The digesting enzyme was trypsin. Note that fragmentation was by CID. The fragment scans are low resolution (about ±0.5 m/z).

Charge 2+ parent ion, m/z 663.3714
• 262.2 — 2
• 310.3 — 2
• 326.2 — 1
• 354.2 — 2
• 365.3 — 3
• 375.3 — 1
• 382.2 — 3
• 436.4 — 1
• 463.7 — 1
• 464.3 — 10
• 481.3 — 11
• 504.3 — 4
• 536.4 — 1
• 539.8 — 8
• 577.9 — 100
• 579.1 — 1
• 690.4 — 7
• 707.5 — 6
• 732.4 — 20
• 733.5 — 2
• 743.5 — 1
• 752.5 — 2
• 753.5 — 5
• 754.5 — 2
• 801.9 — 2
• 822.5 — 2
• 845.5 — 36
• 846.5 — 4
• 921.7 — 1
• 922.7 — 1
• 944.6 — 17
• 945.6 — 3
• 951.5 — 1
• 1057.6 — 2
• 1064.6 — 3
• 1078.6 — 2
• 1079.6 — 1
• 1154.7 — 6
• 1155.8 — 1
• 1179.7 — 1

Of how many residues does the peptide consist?
12 amino acid residues.

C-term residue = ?
It is lysine (K).

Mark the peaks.
262.2  y2
375.3  y3
504.3  y4
732.4  y6
845.5  y7
944.6  y8
1057.6  y9
1154.7  y10
577.9  y10++
382.2  b4
481.3  b5
707.5  b7
822.5  b8
951.5  b9
1064.6  b10
1179.7  b11
365.3  b4-NH3
464.3  b5-NH3
690.4  b7-NH3
733.5  y6 isotope
846.5  y7 isotope
945.6  y8 isotope
1155.8  y10 isotope

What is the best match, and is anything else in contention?
GNPLVLLDEIDK
Estimated confidence: 0.99
Alternatives: -

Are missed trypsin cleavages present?
It has none.

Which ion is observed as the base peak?
Peak at m/z 577.9, assigned y10++: the last 10 residues (PLVLLDEIDK), charge 2+.

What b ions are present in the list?
b4, b5, b7, b8, b9, b10 and b11.

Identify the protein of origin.
Lon protease (lon, A0A161PEK6, Bdellovibrio bacteriovorus), residues 414 to 425.